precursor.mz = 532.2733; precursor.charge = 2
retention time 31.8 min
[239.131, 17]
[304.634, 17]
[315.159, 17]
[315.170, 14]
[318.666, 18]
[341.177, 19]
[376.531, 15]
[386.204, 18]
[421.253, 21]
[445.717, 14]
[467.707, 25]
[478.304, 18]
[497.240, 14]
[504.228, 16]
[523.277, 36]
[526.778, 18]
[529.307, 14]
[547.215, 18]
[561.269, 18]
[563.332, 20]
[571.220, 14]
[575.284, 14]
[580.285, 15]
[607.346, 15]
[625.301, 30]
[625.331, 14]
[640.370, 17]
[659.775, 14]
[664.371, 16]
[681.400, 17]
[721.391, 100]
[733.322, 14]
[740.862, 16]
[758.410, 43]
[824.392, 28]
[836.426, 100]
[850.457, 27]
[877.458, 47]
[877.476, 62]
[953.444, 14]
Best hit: DAGVNEFLAK (secure)
Modified residues: none
Formula: C47H74N12O16
Calculated monoisotopic mass: 1062.5346 Da
Mass error: -2.4 ppm
Cleavages seen: 5 of 9
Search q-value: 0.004
From protein: Two-component receiver protein CleE (cleE, A0A0H3CCP9)
Taxon: Caulobacter vibrioides
Measured neutral mass: 1062.532 Da
Peak assignments:
m/z 478.30: y4
m/z 607.35: y5
m/z 721.39: y6
m/z 877.48: y8
m/z 733.32: b7
m/z 523.28: precursor-H2O++

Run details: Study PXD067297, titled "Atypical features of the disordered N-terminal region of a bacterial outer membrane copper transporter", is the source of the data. The sample was sourced from Caulobacter vibrioides NA1000. Conditions of this sample: strain: NA1000; medium: PYE. Proteolysis was carried out with trypsin. Instrument: timsTOF Pro.